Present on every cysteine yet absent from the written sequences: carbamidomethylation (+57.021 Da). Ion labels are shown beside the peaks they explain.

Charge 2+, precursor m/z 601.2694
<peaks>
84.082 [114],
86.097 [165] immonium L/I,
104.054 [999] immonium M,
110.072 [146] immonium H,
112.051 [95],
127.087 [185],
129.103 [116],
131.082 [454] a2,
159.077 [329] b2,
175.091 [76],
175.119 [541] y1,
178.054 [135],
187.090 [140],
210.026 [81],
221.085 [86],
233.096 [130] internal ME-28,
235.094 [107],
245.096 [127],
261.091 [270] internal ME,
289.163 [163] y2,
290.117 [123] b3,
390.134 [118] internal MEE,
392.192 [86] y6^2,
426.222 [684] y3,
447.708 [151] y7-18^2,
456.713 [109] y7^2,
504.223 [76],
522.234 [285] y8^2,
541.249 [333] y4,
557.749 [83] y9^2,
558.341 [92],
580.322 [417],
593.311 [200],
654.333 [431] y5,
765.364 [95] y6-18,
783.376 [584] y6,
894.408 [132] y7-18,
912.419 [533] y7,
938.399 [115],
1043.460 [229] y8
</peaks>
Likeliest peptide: SAMEELDHNR
Certainty: 99%
Mods: none; Elemental formula: C47H76N16O19S; Precursor error: +4.1 ppm; Explained intensity: 77%; Bonds covered: 9 of 9; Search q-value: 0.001; Protein: Glucose-6-phosphate isomerase (NITINOP_0912, A0A0S4KQ44)

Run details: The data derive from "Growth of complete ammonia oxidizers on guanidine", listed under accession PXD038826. The biological material was derived from Candidatus Nitrospira inopinata. The digestion used trypsin. The measurements used Q Exactive HF as the mass spectrometer and HCD for fragmentation.